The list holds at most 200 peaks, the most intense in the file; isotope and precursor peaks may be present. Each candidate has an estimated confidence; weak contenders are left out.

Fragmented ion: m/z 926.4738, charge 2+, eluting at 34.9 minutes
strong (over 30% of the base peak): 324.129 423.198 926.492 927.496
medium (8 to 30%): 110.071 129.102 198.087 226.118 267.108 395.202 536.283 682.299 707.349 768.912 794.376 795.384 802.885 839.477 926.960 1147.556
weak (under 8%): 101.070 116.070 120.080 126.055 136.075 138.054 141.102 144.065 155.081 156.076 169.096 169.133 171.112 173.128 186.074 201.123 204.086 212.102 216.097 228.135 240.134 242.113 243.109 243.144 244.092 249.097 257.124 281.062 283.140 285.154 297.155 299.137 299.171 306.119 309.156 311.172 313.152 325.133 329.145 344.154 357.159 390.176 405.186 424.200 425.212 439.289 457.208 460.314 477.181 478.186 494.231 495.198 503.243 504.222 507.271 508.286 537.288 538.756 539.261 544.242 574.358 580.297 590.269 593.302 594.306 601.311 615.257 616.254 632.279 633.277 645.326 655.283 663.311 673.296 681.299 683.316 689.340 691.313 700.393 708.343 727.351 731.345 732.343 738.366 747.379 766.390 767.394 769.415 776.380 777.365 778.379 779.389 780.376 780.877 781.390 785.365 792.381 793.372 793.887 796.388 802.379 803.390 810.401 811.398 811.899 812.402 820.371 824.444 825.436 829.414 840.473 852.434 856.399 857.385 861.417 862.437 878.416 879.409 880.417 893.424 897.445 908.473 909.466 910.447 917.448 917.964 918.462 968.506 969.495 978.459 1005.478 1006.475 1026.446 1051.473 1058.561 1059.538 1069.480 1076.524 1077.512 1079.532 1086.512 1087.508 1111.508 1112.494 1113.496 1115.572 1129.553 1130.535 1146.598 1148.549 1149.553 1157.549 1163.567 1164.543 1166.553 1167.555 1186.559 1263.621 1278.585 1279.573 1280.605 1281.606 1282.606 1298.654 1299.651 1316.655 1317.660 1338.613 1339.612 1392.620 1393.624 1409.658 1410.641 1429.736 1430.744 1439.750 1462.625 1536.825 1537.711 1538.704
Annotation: 110.071 [imm(H)] | 171.112 [LG internal] | 173.128 [TV-CO internal] | 201.123 [TV internal] | 212.102 [PN internal] | 243.144 [NK internal] | 249.097 [b2-H2O] | 257.124 [NAA internal] | 267.108 [b2] | 283.140 [PNA internal] | 285.154 [LGN internal] | 299.137 [NSP internal] | 306.119 [b3-H2O] | 324.129 [b3] | 325.133 [b3 isotope] | 395.202 [a4] | 405.186 [b4-H2O] | 423.198 [b4] | 424.200 [b4 isotope] | 460.314 [y4] | 494.231 [b10-H2O 2+] | 503.243 [b10 2+] | 508.286 [a5] | 536.283 [b5] | 537.288 [b5 isotope] | 538.756 [b11 2+] | 539.261 [b11 2+ isotope] | 574.358 [y5] | 593.302 [b6] | 594.306 [b6 isotope] | 689.340 [b7-H2O] | 707.349 [b7] | 776.380 [b8-H2O] | 777.365 [b8-NH3] | 794.376 [b8] | 802.379 [b16-H2O 2+] | 802.885 [b16-NH3 2+] | 803.390 [b16-NH3 2+ isotope] | 811.398 [b16 2+] | 811.899 [b16 2+ isotope] | 812.402 [b16 2+ 2nd isotope] | 917.448 [precursor-H2O 2+] | 917.964 [precursor-NH3 2+] | 918.462 [precursor-NH3 2+ isotope] | 1005.478 [b10] | 1006.475 [b10 isotope] | 1058.561 [y10] | 1076.524 [b11] | 1129.553 [b12-H2O] | 1130.535 [b12-NH3] | 1147.556 [b12] | 1278.585 [b13] | 1298.654 [y13-H2O] | 1299.651 [y13-NH3] | 1316.655 [y13] | 1317.660 [y13 isotope] | 1392.620 [b14] | 1393.624 [b14 isotope] | 1429.736 [y14] | 1430.744 [y14 isotope]
Candidates:
1. (ac)-SHGVLGNSPNAAMNKTVL, probability 99%
Modifications: acetylation on the N-terminus
Elemental formula: C78H130N24O26S
Theoretical neutral mass: 1850.9309 Da
Bond coverage: 13 of 17
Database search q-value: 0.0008
Protein: glutamine synthetase (LOC103513816, A0A1S4EH34)
Location: 2-19
Precursor neutral mass: 1850.933 Da

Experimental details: Sample origin: Diaphorina citri. The experiment did not involve protease digestion of the sample. Which instrument? Orbitrap Fusion Lumos.